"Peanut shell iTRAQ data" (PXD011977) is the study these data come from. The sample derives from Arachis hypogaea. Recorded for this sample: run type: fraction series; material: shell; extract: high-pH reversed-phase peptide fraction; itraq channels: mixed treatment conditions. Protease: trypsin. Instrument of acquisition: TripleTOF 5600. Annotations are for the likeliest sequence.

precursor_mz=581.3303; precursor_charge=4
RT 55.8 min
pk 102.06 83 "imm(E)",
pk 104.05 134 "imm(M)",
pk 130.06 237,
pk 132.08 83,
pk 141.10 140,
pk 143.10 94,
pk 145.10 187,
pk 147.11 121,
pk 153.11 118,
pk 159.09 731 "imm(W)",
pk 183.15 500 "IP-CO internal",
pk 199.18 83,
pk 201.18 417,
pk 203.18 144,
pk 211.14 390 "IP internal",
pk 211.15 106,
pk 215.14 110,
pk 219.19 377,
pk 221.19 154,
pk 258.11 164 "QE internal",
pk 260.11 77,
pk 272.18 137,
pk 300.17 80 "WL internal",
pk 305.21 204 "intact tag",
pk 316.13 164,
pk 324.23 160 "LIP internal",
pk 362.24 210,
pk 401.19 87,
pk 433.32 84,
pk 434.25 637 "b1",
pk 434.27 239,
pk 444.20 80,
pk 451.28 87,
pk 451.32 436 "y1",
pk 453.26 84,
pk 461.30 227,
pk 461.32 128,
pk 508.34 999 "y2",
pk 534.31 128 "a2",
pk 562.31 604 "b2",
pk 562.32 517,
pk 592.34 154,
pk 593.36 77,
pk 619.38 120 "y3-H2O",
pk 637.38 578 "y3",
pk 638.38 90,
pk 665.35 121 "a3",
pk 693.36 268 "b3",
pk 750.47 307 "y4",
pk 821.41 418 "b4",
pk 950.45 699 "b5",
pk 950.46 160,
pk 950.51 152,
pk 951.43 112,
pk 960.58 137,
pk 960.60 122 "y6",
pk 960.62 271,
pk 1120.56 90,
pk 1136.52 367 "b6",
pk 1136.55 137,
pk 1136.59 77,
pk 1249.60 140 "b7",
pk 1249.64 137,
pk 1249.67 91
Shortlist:
- (itraq8)-EQMQEWLIPLLEGK(itraq8) (99%)
Modifications: an iTRAQ 8-plex tag on the N-terminus and an iTRAQ 8-plex tag on K14
Chemical formula: C92[13C]14H172N24[15N]2O29S
Monoisotopic mass: 2321.2915 Da
Error: +0.3 ppm
Bonds covered: 12 of 13
Measured neutral mass: 2321.292 Da